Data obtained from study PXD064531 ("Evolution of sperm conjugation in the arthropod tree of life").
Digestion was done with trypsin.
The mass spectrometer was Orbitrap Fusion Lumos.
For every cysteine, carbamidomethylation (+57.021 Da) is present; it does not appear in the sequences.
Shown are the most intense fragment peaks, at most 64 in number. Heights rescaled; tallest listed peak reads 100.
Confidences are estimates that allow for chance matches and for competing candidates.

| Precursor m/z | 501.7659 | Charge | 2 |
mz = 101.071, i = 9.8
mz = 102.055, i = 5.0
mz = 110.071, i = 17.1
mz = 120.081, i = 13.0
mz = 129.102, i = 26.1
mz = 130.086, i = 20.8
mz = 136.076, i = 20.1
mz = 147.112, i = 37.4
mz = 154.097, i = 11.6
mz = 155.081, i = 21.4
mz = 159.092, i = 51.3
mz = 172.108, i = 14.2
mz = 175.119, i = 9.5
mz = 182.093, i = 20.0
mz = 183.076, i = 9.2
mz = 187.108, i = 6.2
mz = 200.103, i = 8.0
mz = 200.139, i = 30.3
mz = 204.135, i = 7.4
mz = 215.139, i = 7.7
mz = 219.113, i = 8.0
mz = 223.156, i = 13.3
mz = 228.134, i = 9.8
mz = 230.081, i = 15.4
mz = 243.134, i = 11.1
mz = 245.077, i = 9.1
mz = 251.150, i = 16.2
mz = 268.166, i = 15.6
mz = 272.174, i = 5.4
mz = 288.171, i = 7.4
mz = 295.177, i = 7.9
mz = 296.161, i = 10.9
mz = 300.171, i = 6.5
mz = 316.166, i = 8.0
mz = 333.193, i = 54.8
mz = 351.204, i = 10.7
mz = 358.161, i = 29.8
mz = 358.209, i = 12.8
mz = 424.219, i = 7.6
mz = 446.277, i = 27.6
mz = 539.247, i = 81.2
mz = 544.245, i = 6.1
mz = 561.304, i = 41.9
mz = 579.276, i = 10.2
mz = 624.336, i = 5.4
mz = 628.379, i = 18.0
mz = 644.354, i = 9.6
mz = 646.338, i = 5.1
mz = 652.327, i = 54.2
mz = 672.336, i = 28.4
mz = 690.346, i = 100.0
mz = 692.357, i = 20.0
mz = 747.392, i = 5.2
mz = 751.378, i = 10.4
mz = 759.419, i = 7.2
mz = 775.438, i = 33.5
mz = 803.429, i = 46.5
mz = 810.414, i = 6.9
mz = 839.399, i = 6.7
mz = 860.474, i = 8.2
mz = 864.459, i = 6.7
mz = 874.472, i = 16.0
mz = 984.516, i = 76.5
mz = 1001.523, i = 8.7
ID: QAIEDLWK
Conf.: very high
Other candidates: none
Formula: C46H71N11O14 | Theoretical neutral mass: 1001.5182 Da | Precursor error: -0.9 ppm | Share of listed intensity explained: 61% | Cleavages seen: 7 of 7 | Observed mass: 1001.517 Da | Residues whose order the peaks leave open: none
Ion assignments:
mz = 101.071, i = 9.8, label = a1
mz = 102.055, i = 5.0, label = immonium E
mz = 110.071, i = 17.1, label = none
mz = 120.081, i = 13.0, label = none
mz = 129.102, i = 26.1, label = y1-18
mz = 130.086, i = 20.8, label = y1-17
mz = 136.076, i = 20.1, label = none
mz = 147.112, i = 37.4, label = y1
mz = 154.097, i = 11.6, label = none
mz = 155.081, i = 21.4, label = none
mz = 159.092, i = 51.3, label = immonium W
mz = 172.108, i = 14.2, label = a2
mz = 175.119, i = 9.5, label = none
mz = 182.093, i = 20.0, label = b2-18
mz = 183.076, i = 9.2, label = b2-17
mz = 187.108, i = 6.2, label = none
mz = 200.103, i = 8.0, label = b2
mz = 200.139, i = 30.3, label = none
mz = 204.135, i = 7.4, label = none
mz = 215.139, i = 7.7, label = IE-28 internal
mz = 219.113, i = 8.0, label = none
mz = 223.156, i = 13.3, label = none
mz = 228.134, i = 9.8, label = none
mz = 230.081, i = 15.4, label = none
mz = 243.134, i = 11.1, label = IE internal
mz = 245.077, i = 9.1, label = ED internal
mz = 251.150, i = 16.2, label = none
mz = 268.166, i = 15.6, label = none
mz = 272.174, i = 5.4, label = LW-28 internal
mz = 288.171, i = 7.4, label = none
mz = 295.177, i = 7.9, label = b3-18
mz = 296.161, i = 10.9, label = b3-17
mz = 300.171, i = 6.5, label = LW internal
mz = 316.166, i = 8.0, label = y2-17
mz = 333.193, i = 54.8, label = y2
mz = 351.204, i = 10.7, label = none
mz = 358.161, i = 29.8, label = IED internal
mz = 358.209, i = 12.8, label = none
mz = 424.219, i = 7.6, label = b4-18
mz = 446.277, i = 27.6, label = y3
mz = 539.247, i = 81.2, label = b5-18
mz = 544.245, i = 6.1, label = none
mz = 561.304, i = 41.9, label = y4
mz = 579.276, i = 10.2, label = none
mz = 624.336, i = 5.4, label = none
mz = 628.379, i = 18.0, label = none
mz = 644.354, i = 9.6, label = none
mz = 646.338, i = 5.1, label = none
mz = 652.327, i = 54.2, label = b6-18
mz = 672.336, i = 28.4, label = y5-18
mz = 690.346, i = 100.0, label = y5
mz = 692.357, i = 20.0, label = none
mz = 747.392, i = 5.2, label = none
mz = 751.378, i = 10.4, label = none
mz = 759.419, i = 7.2, label = none
mz = 775.438, i = 33.5, label = none
mz = 803.429, i = 46.5, label = y6
mz = 810.414, i = 6.9, label = none
mz = 839.399, i = 6.7, label = b7-17
mz = 860.474, i = 8.2, label = none
mz = 864.459, i = 6.7, label = none
mz = 874.472, i = 16.0, label = y7
mz = 984.516, i = 76.5, label = none
mz = 1001.523, i = 8.7, label = none